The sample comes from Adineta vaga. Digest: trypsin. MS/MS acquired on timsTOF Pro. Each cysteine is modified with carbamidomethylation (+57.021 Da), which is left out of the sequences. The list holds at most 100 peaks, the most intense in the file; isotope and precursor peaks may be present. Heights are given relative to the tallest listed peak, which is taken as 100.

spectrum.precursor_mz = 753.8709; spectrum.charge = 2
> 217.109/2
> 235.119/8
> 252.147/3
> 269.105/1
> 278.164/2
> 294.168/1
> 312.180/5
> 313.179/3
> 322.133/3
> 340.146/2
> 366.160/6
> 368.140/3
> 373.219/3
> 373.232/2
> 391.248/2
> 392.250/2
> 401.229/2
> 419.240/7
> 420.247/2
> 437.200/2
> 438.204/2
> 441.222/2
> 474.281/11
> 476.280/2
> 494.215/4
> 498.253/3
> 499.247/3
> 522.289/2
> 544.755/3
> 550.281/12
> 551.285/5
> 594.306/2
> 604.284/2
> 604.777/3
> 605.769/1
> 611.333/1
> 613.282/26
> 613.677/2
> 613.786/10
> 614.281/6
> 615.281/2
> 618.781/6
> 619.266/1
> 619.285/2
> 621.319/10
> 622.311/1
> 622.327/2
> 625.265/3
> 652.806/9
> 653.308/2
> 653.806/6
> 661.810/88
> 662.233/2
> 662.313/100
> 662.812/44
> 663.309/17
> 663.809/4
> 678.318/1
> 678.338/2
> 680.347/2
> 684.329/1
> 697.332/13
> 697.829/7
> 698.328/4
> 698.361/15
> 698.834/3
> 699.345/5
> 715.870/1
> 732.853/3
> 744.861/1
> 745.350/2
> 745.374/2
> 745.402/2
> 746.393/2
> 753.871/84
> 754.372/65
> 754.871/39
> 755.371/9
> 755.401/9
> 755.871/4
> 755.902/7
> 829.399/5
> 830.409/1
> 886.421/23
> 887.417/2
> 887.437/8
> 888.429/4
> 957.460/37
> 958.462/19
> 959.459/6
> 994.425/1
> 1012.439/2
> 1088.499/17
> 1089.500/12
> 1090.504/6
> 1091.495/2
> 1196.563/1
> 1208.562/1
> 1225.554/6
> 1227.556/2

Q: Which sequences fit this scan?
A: LAPHMAGMSIGEHR (confidence 99%)

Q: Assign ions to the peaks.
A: y2 312.180; y3 441.222; y5 611.333; y6 698.361; y7 829.399; y8 886.421; y9 957.460; y10 1088.499; y10²⁺ 544.755; y11 1225.554; y11²⁺ 613.282; y12²⁺ 661.810; y13²⁺ 697.332; b4 419.240; b5 550.281; b6 621.319; b7 678.338; y2-H2O 294.168; y5-NH3 594.306; y6-H2O 680.347; y11-H2O²⁺ 604.284; y12-H2O²⁺ 652.806; b4-H2O 401.229; a4 391.248; a5 522.289; precursor-H2O²⁺ 744.861; precursor-NH3²⁺ 745.350; precursor²⁺ 753.871; int. PH 235.119; int. HM 269.105; int. HMA 340.146; int. PHM 366.160; int. APHM 437.200; int. PHMAG 494.215; b4 13C 420.247; b5 13C 551.285; y11²⁺ 13C 613.786; b6 13C 622.327; y12-H2O²⁺ 13C 653.308; y12²⁺ 13C 662.313; y12²⁺ 13C2 662.812; y12²⁺ 13C3 663.309; y13²⁺ 13C 697.829; y13²⁺ 13C2 698.328; y13²⁺ 13C3 698.834; precursor²⁺ 13C 754.372; precursor²⁺ 13C2 754.871; precursor²⁺ 13C3 755.371; y7 13C 830.409; y8 13C 887.417; y9 13C 958.462; y9 13C2 959.459; y10 13C 1089.500; y10 13C2 1090.504